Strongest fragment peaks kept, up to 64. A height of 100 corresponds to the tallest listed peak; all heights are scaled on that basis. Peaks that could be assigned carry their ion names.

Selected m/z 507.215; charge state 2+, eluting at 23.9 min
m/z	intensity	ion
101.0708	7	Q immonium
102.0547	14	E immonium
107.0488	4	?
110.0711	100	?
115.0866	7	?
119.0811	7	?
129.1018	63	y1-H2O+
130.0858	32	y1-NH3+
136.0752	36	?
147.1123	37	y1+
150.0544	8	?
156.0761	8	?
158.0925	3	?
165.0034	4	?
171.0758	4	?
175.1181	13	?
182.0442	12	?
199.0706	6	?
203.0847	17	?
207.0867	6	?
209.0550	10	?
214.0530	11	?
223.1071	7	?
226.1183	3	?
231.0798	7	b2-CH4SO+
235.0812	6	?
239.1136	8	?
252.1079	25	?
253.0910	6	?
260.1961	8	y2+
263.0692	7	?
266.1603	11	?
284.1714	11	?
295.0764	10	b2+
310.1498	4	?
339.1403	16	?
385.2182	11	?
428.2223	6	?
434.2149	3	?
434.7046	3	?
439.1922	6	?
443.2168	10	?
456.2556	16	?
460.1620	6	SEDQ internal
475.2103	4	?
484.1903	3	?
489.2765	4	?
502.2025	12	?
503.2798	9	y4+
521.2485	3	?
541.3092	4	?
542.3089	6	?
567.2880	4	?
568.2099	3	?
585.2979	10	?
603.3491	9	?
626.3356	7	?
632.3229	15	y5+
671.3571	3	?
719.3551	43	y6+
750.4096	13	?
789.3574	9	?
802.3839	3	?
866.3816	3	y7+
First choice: M(+15.99)M(+15.99)SEDQIK
Assignment confidence: confident
Other candidates: n/a
Mods: oxidation on M1 and oxidation on M2
Theoretical neutral mass: 1012.4205 Da
Explained intensity: 33%
Backbone bonds with an ion: 6 of 7
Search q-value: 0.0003
Source protein: ATP-dependent zinc metalloprotease FtsH (ftsH, Q9KU86)
Residues: 145-152
Precursor neutral mass: 1012.415 Da
Order not shown by the fragments: D5-Q6

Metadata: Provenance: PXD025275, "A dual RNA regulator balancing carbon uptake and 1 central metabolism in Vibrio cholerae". Sample organism: Vibrio cholerae O1 biovar El Tor str. N16961. Co-immunoprecipitation proteomics to identify proteins binding the small protein VcdP in Vibrio cholerae. Wild-type cells carrying an empty vector control or a SPA-tagged VcdP over-expression plasmid were pulled down with anti-FLAG antibody, in three replicates each. Sample details: material: cell lysate immunoprecipitate; genotype: wild type with SPA-tagged vcdP over-expression plasmid; treatment: anti-FLAG pull-down; medium: LB; time: mid-log phase. The peptides result from digestion with trypsin. Which instrument and fragmentation? Q Exactive Plus and HCD.